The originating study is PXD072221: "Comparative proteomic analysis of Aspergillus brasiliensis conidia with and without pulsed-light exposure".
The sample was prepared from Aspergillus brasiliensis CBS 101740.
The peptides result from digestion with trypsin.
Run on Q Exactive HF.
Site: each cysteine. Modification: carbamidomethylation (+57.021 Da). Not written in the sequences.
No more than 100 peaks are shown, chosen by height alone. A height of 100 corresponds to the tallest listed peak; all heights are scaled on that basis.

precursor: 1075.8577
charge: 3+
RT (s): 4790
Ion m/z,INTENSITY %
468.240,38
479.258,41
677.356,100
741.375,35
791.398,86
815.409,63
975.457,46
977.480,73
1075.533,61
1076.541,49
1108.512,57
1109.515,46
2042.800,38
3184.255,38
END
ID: EVTPSSTIPLTASDGVTTNM[Oxidation]VMWNPTFQGK
Confidence in the match: low, 60%
Other contenders: none
Measured neutral mass: 3224.551 Da
Assignments: 677.356: y6; 791.398: y7; 977.480: y8; 815.409: b8; 1108.512: y9; 1109.515: y9 isotope; 479.258: y4